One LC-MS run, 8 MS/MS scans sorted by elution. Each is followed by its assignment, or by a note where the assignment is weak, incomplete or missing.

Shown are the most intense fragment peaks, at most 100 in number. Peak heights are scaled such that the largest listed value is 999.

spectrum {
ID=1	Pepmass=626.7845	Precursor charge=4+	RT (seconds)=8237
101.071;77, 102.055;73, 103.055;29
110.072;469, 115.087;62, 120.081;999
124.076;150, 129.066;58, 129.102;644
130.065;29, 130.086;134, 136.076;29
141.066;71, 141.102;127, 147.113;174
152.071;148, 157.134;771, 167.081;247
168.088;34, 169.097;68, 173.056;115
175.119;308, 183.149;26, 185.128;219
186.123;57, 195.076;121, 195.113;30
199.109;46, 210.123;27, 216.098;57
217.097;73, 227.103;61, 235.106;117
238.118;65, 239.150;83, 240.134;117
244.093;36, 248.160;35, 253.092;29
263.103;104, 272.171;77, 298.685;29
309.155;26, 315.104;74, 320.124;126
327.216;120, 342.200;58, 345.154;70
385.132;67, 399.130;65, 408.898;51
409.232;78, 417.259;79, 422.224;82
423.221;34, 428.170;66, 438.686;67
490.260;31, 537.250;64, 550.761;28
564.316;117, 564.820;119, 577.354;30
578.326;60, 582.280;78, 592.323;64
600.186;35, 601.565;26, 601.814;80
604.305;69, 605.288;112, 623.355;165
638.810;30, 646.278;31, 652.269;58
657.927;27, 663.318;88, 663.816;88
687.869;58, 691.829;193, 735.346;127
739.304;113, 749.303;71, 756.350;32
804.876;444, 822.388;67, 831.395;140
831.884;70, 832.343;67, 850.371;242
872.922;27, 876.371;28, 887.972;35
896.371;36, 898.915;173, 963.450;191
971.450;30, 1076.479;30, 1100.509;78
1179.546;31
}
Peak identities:
| m/z | ion |
|---|---|
| 147.113 | y1 |
| 248.160 | y2 |
| 422.224 | y4 |
| 537.250 | y5 |
| 652.269 | y6 |
| 739.304 | y7 |
| 876.371 | y8 |
| 438.686 | y8(2+) |
| 1076.479 | y10 |
| 663.816 | y12(2+) |
| 831.395 | y15(2+) |
| 185.128 | b2 |
| 129.102 | y1-H2O |
| 130.086 | y1-NH3 |
| 971.450 | y9-H2O |
| 822.388 | y15-H2O(2+) |
| 872.922 | y16-H3PO4(2+) |
| 157.134 | a2 |
| 216.098 | int(GAS) |
| 244.093 | int(DGA) |
| 320.124 | int(FDG) |
| 110.072 | imm(H) |
| 120.081 | imm(F) |
Putative peptide: AIFDGAST(ph)PTHHLSLHSDDSSTK (75%) / AIFDGAS(ph)TPTHHLSLHSDDSSTK (20%)

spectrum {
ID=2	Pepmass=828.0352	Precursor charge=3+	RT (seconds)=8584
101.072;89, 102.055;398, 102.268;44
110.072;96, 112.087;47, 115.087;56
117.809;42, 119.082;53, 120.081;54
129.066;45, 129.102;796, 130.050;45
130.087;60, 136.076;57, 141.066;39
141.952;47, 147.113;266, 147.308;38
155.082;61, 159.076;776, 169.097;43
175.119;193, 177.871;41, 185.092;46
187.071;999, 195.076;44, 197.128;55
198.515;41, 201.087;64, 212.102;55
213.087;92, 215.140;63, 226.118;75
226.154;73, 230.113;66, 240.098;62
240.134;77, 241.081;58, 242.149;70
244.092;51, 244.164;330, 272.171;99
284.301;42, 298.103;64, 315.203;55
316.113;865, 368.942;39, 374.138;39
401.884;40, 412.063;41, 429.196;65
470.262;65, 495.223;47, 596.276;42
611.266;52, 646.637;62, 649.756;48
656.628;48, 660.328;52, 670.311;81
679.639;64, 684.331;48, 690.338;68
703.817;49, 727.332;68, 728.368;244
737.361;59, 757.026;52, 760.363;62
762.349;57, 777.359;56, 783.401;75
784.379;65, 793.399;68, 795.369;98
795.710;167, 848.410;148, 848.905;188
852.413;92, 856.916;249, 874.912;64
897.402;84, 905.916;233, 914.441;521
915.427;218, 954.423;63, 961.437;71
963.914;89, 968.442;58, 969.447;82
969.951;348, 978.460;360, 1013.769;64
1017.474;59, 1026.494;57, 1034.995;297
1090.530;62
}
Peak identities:
| m/z | ion |
|---|---|
| 175.119 | y1 |
| 670.311 | y6 |
| 783.401 | y7 |
| 611.266 | y10(2+) |
| 703.817 | y12(2+) |
| 777.359 | y13(2+) |
| 905.916 | y15(2+) |
| 187.071 | b2 |
| 316.113 | b3 |
| 429.196 | b4 |
| 495.223 | y4-NH3 |
| 596.276 | y5-NH3 |
| 852.413 | y8-H3PO4 |
| 728.368 | y13-H3PO4(2+) |
| 856.916 | y15-H3PO4(2+) |
| 897.402 | y15-NH3(2+) |
| 914.441 | y16-H3PO4(2+) |
| 954.423 | y16-H2O(2+) |
| 978.460 | y17-H3PO4(2+) |
| 1034.995 | y18-H3PO4(2+) |
| 298.103 | b3-H2O |
| 159.076 | a2 |
| 795.369 | parent-H3PO4(3+) |
| 201.087 | int(AE) |
| 242.149 | int(LQ) |
| 244.092 | int(QD) |
| 101.072 | imm(Q) |
| 102.055 | imm(E) |
| 112.087 | imm(R-NH3) |
| 120.081 | imm(F) |
| 136.076 | imm(Y) |
| 795.710 | parent-H3PO4(3+) M+1 |
Putative peptide: DAELQDQEFGKRDS(ph)LGTYSSR (98%)
Error: +1.1 ppm

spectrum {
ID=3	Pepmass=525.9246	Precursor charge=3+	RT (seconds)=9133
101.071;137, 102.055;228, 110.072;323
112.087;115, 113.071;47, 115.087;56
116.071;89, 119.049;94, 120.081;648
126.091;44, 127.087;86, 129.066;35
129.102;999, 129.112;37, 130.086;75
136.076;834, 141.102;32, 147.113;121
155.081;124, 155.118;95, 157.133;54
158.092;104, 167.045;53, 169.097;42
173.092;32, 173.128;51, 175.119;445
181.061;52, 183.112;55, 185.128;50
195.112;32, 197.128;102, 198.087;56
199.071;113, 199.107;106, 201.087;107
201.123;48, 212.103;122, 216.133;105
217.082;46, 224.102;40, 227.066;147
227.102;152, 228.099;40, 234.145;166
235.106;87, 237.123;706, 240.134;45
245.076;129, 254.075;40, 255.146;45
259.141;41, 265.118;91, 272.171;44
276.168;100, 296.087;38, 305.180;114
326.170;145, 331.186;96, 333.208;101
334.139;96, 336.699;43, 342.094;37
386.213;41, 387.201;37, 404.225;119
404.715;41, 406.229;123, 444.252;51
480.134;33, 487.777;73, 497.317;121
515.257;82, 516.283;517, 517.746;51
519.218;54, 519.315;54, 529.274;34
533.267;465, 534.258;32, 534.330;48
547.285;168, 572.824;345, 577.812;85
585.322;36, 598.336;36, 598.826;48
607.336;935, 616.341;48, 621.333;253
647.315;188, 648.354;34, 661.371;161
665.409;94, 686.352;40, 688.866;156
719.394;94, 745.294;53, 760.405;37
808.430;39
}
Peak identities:
| m/z | ion |
|---|---|
| 175.119 | y1 |
| 547.285 | y5 |
| 444.252 | y8(2+) |
| 487.777 | y9(2+) |
| 516.283 | y10(2+) |
| 572.824 | y11(2+) |
| 265.118 | b2 |
| 158.092 | y1-NH3 |
| 529.274 | y5-H2O |
| 686.352 | y6-NH3 |
| 607.336 | y12-H3PO4(2+) |
| 647.315 | y12-H2O(2+) |
| 688.866 | y13-H3PO4(2+) |
| 334.139 | b3-H3PO4 |
| 237.123 | a2 |
| 112.087 | imm(R-NH3) |
| 129.112 | imm(R) |
| 136.076 | imm(Y) |
Putative peptide: TYS(ph)LGSALRPSTSR (99%)
Error: +4.2 ppm

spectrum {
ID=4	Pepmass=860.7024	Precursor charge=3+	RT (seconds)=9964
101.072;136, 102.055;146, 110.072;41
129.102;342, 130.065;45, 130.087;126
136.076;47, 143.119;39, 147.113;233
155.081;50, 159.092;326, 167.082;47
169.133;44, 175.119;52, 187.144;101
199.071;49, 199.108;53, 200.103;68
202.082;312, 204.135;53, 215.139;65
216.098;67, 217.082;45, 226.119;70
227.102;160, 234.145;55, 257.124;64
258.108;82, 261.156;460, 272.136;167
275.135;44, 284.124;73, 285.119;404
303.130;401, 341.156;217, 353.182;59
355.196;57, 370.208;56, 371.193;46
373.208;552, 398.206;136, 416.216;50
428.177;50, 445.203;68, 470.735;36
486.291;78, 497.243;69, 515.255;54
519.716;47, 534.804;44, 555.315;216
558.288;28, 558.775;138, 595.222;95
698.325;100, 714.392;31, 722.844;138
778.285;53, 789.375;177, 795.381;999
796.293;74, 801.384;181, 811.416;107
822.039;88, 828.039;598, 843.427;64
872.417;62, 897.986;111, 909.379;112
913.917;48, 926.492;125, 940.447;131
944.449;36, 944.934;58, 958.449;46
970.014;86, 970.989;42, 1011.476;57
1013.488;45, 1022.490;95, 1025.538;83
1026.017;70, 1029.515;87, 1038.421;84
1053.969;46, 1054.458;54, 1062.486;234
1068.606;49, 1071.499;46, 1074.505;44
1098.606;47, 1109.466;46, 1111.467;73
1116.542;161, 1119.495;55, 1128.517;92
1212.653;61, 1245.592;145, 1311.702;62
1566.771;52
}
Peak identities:
| m/z | ion |
|---|---|
| 147.113 | y1 |
| 204.135 | y2 |
| 261.156 | y3 |
| 1071.499 | y20(2+) |
| 272.136 | b2 |
| 595.222 | b5 |
| 796.293 | b8 |
| 909.379 | b9 |
| 1038.421 | b10 |
| 519.716 | b10(2+) |
| 1109.466 | b11 |
| 129.102 | y1-H2O |
| 130.087 | y1-NH3 |
| 445.203 | y5-H3PO4 |
| 558.288 | y6-H3PO4 |
| 714.392 | y7-H3PO4 |
| 843.427 | y8-H3PO4 |
| 1029.515 | y9-H3PO4 |
| 515.255 | y9-H3PO4(2+) |
| 1116.542 | y10-H3PO4 |
| 558.775 | y10-H3PO4(2+) |
| 1245.592 | y11-H3PO4 |
| 722.844 | y13-H3PO4(2+) |
| 872.417 | y16-H3PO4(2+) |
| 944.449 | y18-H3PO4(2+) |
| 1022.490 | y20-H3PO4(2+) |
| 1062.486 | y20-H2O(2+) |
| 341.156 | b3-H3PO4 |
| 497.243 | b5-H3PO4 |
| 698.325 | b8-H3PO4 |
| 778.285 | b8-H2O |
| 811.416 | b9-H3PO4 |
| 940.447 | b10-H3PO4 |
| 470.735 | b10-H3PO4(2+) |
| 1011.476 | b11-H3PO4 |
| 913.917 | b17-H3PO4(2+) |
| 1053.969 | b19-H3PO4(2+) |
| 1111.467 | b20-H3PO4(2+) |
| 828.039 | parent-H3PO4(3+) |
| 199.071 | int(ES-H2O) |
| 200.103 | int(AQ) |
| 202.082 | int(GSG) |
| 217.082 | int(ES) |
| 258.108 | int(QE) |
| 371.193 | int(GLEA) |
| 101.072 | imm(Q) |
| 102.055 | imm(E) |
| 159.092 | imm(W) |
Putative peptide: RDS(ph)GVGSGLEAQESWERLS(ph)DGGK (90%)
Error: +6.3 ppm

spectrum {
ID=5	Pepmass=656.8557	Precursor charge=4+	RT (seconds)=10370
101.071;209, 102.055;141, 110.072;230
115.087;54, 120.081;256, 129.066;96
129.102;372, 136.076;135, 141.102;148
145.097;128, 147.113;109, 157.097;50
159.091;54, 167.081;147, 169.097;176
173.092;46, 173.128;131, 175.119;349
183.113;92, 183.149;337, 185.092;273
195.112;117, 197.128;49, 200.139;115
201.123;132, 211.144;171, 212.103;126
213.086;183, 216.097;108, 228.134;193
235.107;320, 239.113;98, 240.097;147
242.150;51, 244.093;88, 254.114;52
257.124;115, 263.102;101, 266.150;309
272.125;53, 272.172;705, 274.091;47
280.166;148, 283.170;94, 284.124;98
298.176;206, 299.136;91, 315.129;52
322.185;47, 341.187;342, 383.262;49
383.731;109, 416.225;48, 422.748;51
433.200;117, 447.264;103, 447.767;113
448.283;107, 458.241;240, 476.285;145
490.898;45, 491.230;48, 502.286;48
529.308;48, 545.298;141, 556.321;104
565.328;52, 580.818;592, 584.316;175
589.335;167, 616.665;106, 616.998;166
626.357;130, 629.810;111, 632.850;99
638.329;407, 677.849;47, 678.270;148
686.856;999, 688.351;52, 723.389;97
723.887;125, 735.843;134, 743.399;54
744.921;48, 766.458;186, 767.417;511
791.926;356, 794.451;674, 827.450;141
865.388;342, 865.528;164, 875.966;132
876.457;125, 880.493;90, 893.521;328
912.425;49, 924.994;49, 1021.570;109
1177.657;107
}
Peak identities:
| m/z | ion |
|---|---|
| 175.119 | y1 |
| 272.172 | y2 |
| 865.388 | y7 |
| 433.200 | y7(2+) |
| 638.329 | y11(2+) |
| 173.092 | b2 |
| 416.225 | b4 |
| 584.316 | b6 |
| 341.187 | b7(2+) |
| 794.451 | b8 |
| 893.521 | b9 |
| 447.264 | b9(2+) |
| 1021.570 | b10 |
| 767.417 | b15(2+) |
| 556.321 | y5-H3PO4 |
| 589.335 | y11-H3PO4(2+) |
| 629.810 | y11-NH3(2+) |
| 632.850 | y12-H3PO4(2+) |
| 502.286 | b10-H2O(2+) |
| 145.097 | a2 |
| 766.458 | a8 |
| 865.528 | a9 |
| 254.114 | int(SPS-H2O) |
| 266.150 | int(PAP) |
| 272.125 | int(SPS) |
| 280.166 | int(LSP-H2O) |
| 298.176 | int(LSP) |
| 299.136 | int(PNS) |
| 101.071 | imm(Q) |
| 447.767 | b9(2+) M+1 |
Putative peptide: TASRPAPLVQQLSPSLLPNSKS(ph)PR (80%) / TASRPAPLVQQLSPSLLPNS(ph)KSPR (20%)

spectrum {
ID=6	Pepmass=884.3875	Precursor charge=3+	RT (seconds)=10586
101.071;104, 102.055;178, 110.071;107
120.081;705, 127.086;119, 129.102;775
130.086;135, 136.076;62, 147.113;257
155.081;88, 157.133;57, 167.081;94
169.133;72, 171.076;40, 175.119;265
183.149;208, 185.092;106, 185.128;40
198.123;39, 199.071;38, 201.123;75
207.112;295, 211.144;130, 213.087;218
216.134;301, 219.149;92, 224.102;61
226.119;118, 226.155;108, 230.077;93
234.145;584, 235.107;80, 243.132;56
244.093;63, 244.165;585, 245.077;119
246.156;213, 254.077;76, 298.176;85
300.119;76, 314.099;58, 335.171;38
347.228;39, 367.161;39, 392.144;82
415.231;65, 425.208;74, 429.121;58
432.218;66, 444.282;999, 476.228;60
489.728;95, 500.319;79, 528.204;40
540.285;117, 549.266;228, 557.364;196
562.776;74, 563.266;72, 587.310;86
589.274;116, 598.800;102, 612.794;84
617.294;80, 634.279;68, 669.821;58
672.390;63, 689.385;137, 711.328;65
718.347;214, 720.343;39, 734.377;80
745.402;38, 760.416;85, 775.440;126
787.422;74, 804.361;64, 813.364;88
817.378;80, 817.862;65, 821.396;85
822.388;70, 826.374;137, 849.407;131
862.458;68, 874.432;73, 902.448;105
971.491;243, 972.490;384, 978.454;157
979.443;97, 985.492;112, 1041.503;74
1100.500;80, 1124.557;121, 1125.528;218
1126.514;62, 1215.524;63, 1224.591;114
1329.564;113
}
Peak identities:
| m/z | ion |
|---|---|
| 147.113 | y1 |
| 234.145 | y2 |
| 347.228 | y3 |
| 444.282 | y4 |
| 557.364 | y5 |
| 672.390 | y6 |
| 787.422 | y7 |
| 902.448 | y8 |
| 216.134 | b2 |
| 587.310 | b6 |
| 734.377 | b7 |
| 849.407 | b8 |
| 425.208 | b8(2+) |
| 978.454 | b9 |
| 489.728 | b9(2+) |
| 1125.528 | b10 |
| 563.266 | b10(2+) |
| 1224.591 | b11 |
| 612.794 | b11(2+) |
| 669.821 | b12(2+) |
| 129.102 | y1-H2O |
| 130.086 | y1-NH3 |
| 985.492 | y9-H3PO4 |
| 1100.500 | y10-H3PO4 |
| 1215.524 | y11-H3PO4 |
| 1329.564 | y12-H3PO4 |
| 198.123 | b2-H2O |
| 826.374 | b15-H3PO4(2+) |
| 244.093 | int(GGE) |
| 298.176 | int(PIS) |
| 392.144 | int(EFD) |
| 102.055 | imm(E) |
| 120.081 | imm(F) |
Putative peptide: SKKGGEFDEFVNDDT(ph)DDDLPISK (99%)
Error: +3.1 ppm

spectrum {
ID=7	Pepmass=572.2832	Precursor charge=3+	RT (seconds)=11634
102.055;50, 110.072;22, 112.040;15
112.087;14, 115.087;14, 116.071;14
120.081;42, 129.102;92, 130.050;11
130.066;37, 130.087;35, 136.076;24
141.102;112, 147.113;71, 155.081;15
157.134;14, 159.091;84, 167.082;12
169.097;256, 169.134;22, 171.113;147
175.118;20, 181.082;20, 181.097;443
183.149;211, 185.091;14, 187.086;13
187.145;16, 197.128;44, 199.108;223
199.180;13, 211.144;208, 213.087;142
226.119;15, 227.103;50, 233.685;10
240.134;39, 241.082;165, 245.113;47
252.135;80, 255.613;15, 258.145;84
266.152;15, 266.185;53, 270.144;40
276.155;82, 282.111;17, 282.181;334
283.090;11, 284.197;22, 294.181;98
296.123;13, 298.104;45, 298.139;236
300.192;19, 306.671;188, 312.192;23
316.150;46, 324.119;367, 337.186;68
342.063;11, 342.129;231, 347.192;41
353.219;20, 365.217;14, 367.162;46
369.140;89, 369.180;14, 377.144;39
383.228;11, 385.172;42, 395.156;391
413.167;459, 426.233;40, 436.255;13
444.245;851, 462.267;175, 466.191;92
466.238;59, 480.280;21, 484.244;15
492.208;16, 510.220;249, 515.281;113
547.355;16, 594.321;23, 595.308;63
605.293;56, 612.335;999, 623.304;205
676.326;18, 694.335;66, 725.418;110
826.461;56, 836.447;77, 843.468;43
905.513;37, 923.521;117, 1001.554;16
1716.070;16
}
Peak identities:
| m/z | ion |
|---|---|
| 147.113 | y1 |
| 276.155 | y2 |
| 347.192 | y3 |
| 444.245 | y4 |
| 515.281 | y5 |
| 258.145 | y5(2+) |
| 612.335 | y6 |
| 306.671 | y6(2+) |
| 725.418 | y7 |
| 826.461 | y8 |
| 923.521 | y9 |
| 462.267 | y9(2+) |
| 130.050 | b1 |
| 129.102 | y1-H2O |
| 130.087 | y1-NH3 |
| 130.066 | y2-NH3(2+) |
| 426.233 | y4-H2O |
| 594.321 | y6-H2O |
| 595.308 | y6-NH3 |
| 905.513 | y9-H2O |
| 241.082 | b2-H2O |
| 342.129 | b3-H3PO4 |
| 413.167 | b4-H3PO4 |
| 510.220 | b5-H3PO4 |
| 623.304 | b6-H3PO4 |
| 694.335 | b7-H3PO4 |
| 102.055 | a1 |
| 141.102 | int(AP-CO) |
| 169.097 | int(AP) |
| 171.113 | int(PT-CO) |
| 181.097 | int(PT-H2O) |
| 183.149 | int(PL-CO) |
| 199.108 | int(PT) |
| 211.144 | int(PL) |
| 240.134 | int(APA) |
| 252.135 | int(APT-H2O) |
| 266.152 | int(PAP) |
| 270.144 | int(APT) |
| 282.181 | int(APL) |
| 294.181 | int(PTI-H2O) |
| 298.139 | int(PAE) |
| 312.192 | int(PTI) |
| 337.186 | int(PAPA) |
| 353.219 | int(APLA) |
| 369.180 | int(APAE) |
| 383.228 | int(LAPT) |
| 480.280 | int(PLAPT) |
Putative peptide: (ac)-SET(ph)APLAPTIPAPAEK (55%) / (ac)-S(ph)ETAPLAPTIPAPAEK (40%)

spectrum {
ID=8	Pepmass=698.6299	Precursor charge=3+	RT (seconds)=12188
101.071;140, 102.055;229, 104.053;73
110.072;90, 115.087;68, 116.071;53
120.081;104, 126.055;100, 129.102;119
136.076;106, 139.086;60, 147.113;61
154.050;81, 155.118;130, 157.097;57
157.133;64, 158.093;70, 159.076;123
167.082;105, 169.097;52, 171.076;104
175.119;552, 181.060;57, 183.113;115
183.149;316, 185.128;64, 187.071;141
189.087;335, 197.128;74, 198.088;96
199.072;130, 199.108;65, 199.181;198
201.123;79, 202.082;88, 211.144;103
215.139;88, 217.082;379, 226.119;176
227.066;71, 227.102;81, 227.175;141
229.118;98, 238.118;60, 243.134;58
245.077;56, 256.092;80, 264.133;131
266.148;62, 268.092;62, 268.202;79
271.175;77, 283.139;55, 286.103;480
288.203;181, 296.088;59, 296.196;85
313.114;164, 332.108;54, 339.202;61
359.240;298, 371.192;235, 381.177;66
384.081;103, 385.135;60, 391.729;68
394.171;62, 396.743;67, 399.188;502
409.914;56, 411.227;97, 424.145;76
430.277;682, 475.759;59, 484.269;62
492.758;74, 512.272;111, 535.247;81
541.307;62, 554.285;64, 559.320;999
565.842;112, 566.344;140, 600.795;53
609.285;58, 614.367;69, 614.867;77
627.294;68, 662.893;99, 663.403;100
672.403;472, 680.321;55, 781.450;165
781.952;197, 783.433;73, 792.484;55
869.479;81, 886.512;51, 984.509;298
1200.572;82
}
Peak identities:
| m/z | ion |
|---|---|
| 175.119 | y1 |
| 288.203 | y2 |
| 359.240 | y3 |
| 430.277 | y4 |
| 559.320 | y5 |
| 672.403 | y6 |
| 217.082 | b2 |
| 384.081 | b3 |
| 158.093 | y1-NH3 |
| 271.175 | y2-NH3 |
| 541.307 | y5-H2O |
| 783.433 | y7-NH3 |
| 391.729 | y7-H2O(2+) |
| 869.479 | y8-H3PO4 |
| 984.509 | y9-H3PO4 |
| 492.758 | y9-H3PO4(2+) |
| 600.795 | y11-H3PO4(2+) |
| 199.072 | b2-H2O |
| 286.103 | b3-H3PO4 |
| 399.188 | b4-H3PO4 |
| 512.272 | b5-H3PO4 |
| 627.294 | b6-H3PO4 |
| 189.087 | a2 |
| 157.133 | int(AI-CO) |
| 159.076 | int(AS) |
| 185.128 | int(AI) |
| 187.071 | int(DA) |
| 199.181 | int(LI-CO) |
| 201.123 | int(ID-CO) |
| 215.139 | int(LE-CO) |
| 227.066 | int(ED-H2O) |
| 227.175 | int(LI) |
| 229.118 | int(ID) |
| 243.134 | int(LE) |
| 245.077 | int(ED) |
| 332.108 | int(SED) |
| 371.192 | int(QLE) |
| 394.171 | int(S(ph)LI) |
| 101.071 | imm(Q) |
| 102.055 | imm(E) |
Putative peptide: SES(ph)LIDASEDS(ph)QLEAAIR (90%)
Error: +3.6 ppm

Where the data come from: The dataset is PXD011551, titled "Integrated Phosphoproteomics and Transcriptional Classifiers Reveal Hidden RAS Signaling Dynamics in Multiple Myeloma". Sample from Homo sapiens. Phosphoproteomics of human multiple myeloma cell lines to study RAS-related signaling. Here two lines, MM.1S and AMO-1, are profiled in three biological replicates each, label-free. Recorded for this sample: health: multiple myeloma; strain: AMO-1; extract: phosphopeptide enrichment (Fe3+-IMAC). Enzymatic digestion was performed using trypsin. The spectra come from Q Exactive Plus, and fragmentation was by HCD.